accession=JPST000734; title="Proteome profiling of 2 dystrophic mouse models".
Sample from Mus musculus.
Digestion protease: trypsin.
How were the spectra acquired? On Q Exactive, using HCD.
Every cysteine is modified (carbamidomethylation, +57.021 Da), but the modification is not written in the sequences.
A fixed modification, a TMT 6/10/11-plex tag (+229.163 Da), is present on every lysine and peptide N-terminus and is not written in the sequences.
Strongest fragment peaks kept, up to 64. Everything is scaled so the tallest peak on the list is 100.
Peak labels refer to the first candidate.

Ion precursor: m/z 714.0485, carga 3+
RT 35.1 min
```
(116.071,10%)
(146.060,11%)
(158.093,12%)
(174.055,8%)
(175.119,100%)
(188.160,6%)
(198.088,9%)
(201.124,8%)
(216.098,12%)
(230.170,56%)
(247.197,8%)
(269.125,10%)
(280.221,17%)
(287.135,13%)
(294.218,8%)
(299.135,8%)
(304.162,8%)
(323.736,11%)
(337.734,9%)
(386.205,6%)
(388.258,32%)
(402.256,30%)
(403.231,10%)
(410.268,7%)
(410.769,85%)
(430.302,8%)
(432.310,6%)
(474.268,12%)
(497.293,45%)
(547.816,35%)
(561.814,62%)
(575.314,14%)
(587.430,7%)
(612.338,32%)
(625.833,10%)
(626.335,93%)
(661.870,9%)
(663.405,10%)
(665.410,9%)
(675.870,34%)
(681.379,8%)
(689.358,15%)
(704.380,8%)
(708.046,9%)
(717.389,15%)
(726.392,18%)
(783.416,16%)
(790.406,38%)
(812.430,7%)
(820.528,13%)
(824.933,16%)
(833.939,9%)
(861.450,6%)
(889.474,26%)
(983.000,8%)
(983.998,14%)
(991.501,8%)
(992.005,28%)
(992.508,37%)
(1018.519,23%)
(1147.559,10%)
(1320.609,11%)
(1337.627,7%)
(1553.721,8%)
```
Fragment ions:
m/z 158.093: y1-17
m/z 175.119: y1
m/z 198.088: int(TN-18)
m/z 201.124: int(VT)
m/z 216.098: int(TN)
m/z 230.170: tag ion
m/z 287.135: y2-17
m/z 294.218: b1^2+
m/z 304.162: y2
m/z 337.734: b2^2+
m/z 386.205: y3-17
m/z 402.256: b3^2+
m/z 403.231: y3
m/z 474.268: y4
m/z 497.293: b4^2+
m/z 561.814: b5^2+
m/z 575.314: y5
m/z 587.430: b1
m/z 626.335: b6^2+
m/z 675.870: b7^2+
m/z 689.358: y6
m/z 708.046: precursor-18^3+
m/z 717.389: b8-18^2+
m/z 726.392: b8^2+
m/z 783.416: b9^2+
m/z 790.406: y7
m/z 824.933: b10-18^2+
m/z 833.939: b10^2+
m/z 889.474: y8
m/z 1018.519: y9
m/z 1147.559: y10
m/z 1320.609: y11-17
m/z 1337.627: y11
m/z 1553.721: y13
Putative peptide: KSEW(kyn)EEVTNTAVER [good, 90%]
Mods: oxidation to kynurenine on W4
Error: +1.1 ppm
From protein: Titin (Ttn, A2ASS6)
Residues: 17332-17345
Neutral mass: 2139.124 Da
Residues the ladder does not order: none